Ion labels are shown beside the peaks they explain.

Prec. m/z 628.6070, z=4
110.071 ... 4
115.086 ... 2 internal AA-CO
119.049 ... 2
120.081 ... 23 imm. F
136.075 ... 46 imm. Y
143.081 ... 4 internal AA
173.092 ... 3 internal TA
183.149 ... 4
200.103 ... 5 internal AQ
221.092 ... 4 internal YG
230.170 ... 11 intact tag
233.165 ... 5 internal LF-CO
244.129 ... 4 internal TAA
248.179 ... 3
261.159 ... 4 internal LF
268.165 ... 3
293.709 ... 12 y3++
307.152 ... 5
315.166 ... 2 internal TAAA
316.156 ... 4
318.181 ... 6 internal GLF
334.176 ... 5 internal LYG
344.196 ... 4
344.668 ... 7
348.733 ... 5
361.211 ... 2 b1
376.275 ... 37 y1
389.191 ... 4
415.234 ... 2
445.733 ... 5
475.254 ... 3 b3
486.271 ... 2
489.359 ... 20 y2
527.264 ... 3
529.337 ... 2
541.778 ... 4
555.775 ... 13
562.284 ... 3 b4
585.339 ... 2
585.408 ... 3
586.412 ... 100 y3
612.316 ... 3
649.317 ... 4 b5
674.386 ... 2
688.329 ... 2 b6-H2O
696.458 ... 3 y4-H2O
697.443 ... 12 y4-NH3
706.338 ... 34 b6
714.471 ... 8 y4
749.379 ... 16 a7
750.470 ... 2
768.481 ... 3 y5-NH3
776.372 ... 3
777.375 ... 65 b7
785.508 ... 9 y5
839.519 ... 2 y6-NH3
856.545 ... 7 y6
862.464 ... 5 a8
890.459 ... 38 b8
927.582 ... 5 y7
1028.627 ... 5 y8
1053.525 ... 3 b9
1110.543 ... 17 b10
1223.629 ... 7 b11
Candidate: (tmt)-MGGSSGALYGLFLTAAAQPLK(tmt) (high, 99%)
Modified residues: a TMT 6/10/11-plex tag on the N-terminus and a TMT 6/10/11-plex tag on K21
Formula: C109[13C]8H189N25[15N]2O31S
Monoisotopic mass: 2510.3973 Da
Mass error: +0.6 ppm
Observed mass: 2510.399 Da
Order not shown by the fragments: F12-L13

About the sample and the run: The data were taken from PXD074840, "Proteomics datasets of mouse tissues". This one is from Mus musculus. The sample: strain: C57BL/6N; sex: male and female mixed in TMT set. Enzyme used for proteolysis: trypsin. Instrument: Orbitrap Exploris 240; fragmentation: HCD.